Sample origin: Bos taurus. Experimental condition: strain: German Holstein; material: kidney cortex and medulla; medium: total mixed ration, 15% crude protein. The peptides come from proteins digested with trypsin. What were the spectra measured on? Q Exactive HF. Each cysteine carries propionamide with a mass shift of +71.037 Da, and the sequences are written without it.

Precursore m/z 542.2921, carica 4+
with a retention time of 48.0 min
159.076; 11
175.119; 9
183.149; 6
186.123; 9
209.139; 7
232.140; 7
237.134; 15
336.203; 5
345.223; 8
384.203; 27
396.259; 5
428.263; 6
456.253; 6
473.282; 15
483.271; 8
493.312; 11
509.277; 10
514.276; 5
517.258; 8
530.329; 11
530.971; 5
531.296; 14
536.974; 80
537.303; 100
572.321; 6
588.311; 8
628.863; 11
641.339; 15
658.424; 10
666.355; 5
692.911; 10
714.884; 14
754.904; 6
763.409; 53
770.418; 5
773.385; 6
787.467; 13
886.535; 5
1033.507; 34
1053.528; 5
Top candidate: SAFVHVPPLGKPYNADQLGR
Confidence: 0.99
Formula: C99H152N28O27
Monoisotopic mass: 2165.1382 Da
Precursor mass error: +0.5 ppm
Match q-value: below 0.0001
Species: Bos taurus
Neutral mass: 2165.139 Da
Stretches of unproven order: S1-A2, F3-V6, L9-K11, P12-Y13, N14-A15
Interpreted peaks:
159.076; 11 b_2
175.119; 9 y_1
183.149; 6 none
186.123; 9 none
209.139; 7 none
232.140; 7 y_2
237.134; 15 none
336.203; 5 internal VHV
345.223; 8 y_3
384.203; 27 internal FVH
396.259; 5 internal PLGK
428.263; 6 none
456.253; 6 y_4-17
473.282; 15 y_4
483.271; 8 internal FVHV
493.312; 11 internal PPLGK
509.277; 10 y_14^3
514.276; 5 none
517.258; 8 y_9^2
530.329; 11 none
530.971; 5 none
531.296; 14 none
536.974; 80 none
537.303; 100 none
572.321; 6 none
588.311; 8 y_5
628.863; 11 none
641.339; 15 b_6
658.424; 10 none
666.355; 5 y_12^2
692.911; 10 none
714.884; 14 y_13^2
754.904; 6 y_14-17^2
763.409; 53 y_14^2
770.418; 5 none
773.385; 6 y_7
787.467; 13 none
886.535; 5 none
1033.507; 34 y_9
1053.528; 5 none